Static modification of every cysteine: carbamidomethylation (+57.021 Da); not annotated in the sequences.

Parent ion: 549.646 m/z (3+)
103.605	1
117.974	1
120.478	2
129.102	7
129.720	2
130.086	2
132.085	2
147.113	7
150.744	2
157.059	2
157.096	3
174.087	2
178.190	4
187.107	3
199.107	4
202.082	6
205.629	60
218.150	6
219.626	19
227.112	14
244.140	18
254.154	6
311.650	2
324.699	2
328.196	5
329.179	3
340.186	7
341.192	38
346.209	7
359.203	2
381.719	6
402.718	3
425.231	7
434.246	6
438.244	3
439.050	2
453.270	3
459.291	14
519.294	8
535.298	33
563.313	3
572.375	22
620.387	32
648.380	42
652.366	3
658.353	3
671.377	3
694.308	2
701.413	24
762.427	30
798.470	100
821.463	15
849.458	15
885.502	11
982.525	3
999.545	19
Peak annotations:
129.102,y1-H2O
130.086,y1-NH3
147.113,y1
174.087,int. NS-CO
202.082,int. NS
218.150,y2
219.626,b4++
227.112,b2-NH3
244.140,b2
328.196,y3-H2O
329.179,y3-NH3
340.186,int. PEL
341.192,b3
346.209,y3
381.719,b7++
425.231,b8++
434.246,y8-H2O++
438.244,b4
453.270,int. PELL
459.291,y4
519.294,int. PPPIN
535.298,b5
572.375,y5
620.387,a6
648.380,b6
652.366,int. PELLQA
701.413,y6
762.427,b7
798.470,y7
821.463,a8
849.458,b8
885.502,y8
982.525,y9-NH3
999.545,y9
Putative peptide: SRPPPINSPELLQAK (confidence 99%)
Chemical formula: C73H123N21O22 | Calculated monoisotopic mass: 1645.9152 Da | Bond coverage: 13 of 14 | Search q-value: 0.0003 | Precursor neutral mass: 1645.916 Da | Residues the ladder does not order: S1-R2

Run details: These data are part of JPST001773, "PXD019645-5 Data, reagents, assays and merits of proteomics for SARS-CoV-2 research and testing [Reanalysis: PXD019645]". The proteins were cleaved with trypsin. Note that the instrument was Orbitrap Fusion Lumos.